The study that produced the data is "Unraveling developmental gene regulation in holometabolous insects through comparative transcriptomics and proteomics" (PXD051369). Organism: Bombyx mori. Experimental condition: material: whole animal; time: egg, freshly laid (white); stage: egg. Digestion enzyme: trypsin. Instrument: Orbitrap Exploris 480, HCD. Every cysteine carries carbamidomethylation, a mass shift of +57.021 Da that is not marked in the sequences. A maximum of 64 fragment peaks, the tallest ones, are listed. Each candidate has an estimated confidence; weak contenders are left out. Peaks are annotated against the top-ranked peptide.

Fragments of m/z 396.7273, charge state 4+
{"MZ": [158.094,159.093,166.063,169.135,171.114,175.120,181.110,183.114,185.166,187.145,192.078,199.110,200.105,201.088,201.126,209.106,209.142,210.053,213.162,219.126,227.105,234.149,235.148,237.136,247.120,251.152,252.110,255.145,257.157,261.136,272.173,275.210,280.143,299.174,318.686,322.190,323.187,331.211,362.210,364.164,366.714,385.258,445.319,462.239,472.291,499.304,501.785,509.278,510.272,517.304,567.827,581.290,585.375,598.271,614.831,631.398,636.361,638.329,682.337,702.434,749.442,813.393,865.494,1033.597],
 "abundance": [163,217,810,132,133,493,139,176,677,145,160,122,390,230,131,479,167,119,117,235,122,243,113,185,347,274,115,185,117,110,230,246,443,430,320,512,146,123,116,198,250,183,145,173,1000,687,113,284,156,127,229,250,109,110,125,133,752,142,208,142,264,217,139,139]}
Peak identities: 175.12 is y1 +R, 272.17 is y2 +P, 385.26 is y3 +L, 499.30 is y4 +N, 636.36 is y5 +H, 318.69 is y5^2, 749.44 is y6 +L, 1033.60 is y10, 517.30 is y10^2, 567.83 is y11^2 +T, 158.09 is y1-NH3, 255.15 is y2-NH3, 366.71 is y6-NH3^2, 280.14 is internal AAH
Rank 1: AAAHVTGGGLLHNLPR
P(correct): 0.99
Modified residues: none
Elemental formula: C69H114N24O19
Calculated monoisotopic mass: 1582.8692 Da
Mass error: +6.9 ppm
Intensity explained: 28%
Bonds covered: 8 of 15
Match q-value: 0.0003
Species: Bombyx mori
Order not fixed by the main ion series: A1-V5, G7-L10